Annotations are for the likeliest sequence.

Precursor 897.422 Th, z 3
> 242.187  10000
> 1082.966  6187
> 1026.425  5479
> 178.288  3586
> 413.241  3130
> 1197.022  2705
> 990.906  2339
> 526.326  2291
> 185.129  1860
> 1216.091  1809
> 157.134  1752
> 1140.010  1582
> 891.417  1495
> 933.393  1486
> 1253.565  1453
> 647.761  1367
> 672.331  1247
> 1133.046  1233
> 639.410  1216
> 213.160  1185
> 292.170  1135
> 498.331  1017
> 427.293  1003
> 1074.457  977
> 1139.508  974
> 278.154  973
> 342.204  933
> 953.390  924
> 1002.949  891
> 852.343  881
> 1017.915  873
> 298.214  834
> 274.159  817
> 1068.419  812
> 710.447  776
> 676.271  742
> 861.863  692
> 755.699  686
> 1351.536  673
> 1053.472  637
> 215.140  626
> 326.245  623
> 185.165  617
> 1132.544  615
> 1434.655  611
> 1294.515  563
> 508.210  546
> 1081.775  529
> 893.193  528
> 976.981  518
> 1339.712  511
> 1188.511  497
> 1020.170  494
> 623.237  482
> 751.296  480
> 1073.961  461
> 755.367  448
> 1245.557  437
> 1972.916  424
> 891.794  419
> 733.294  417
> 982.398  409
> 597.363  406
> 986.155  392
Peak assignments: 278.154: y2+, 508.210: y4+, 623.237: y5+, 751.296: y6+, 852.343: y7+, 953.390: y8+, 1068.419: y9+, 1294.515: y11+, 647.761: y11++, 1351.536: y12+, 676.271: y12++, 733.294: y13++, 861.863: y15++, 933.393: y16++, 990.906: y17++, 1026.425: y18++, 1082.966: y19++, 1139.508: y20++, 1197.022: y21++, 1253.565: y22++, 185.129: b2+, 298.214: b3+, 413.241: b4+, 526.326: b5+, 639.410: b6+, 710.447: b7+, 1339.712: b12+, 982.398: y17-NH3++, 1017.915: y18-NH3++, 1073.961: y19-H2O++, 1074.457: y19-NH3++, 1188.511: y21-NH3++, 157.134: a2+, 498.331: a5+, 891.417: precursor-H2O+++, 342.204: internal LLD, 1140.010: y20++ 13C
Leading candidate: ALLDILADE(me)KENGPEDTTQDDDMK
Estimated confidence: moderate, 80%
Not ruled out: ALLDILADEKE(me)NGPEDTTQDDDMK - very weak, 5%
The fragments leave the site open.
Organism: Escherichia coli

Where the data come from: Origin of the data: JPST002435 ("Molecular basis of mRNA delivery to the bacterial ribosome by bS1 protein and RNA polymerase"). The sample is from Escherichia coli. Recorded for this sample: fraction: peptide SEC fraction 7. Peptides were generated by digestion with trypsin. The instrument in this experiment was Orbitrap Fusion Lumos; ions were fragmented by HCD.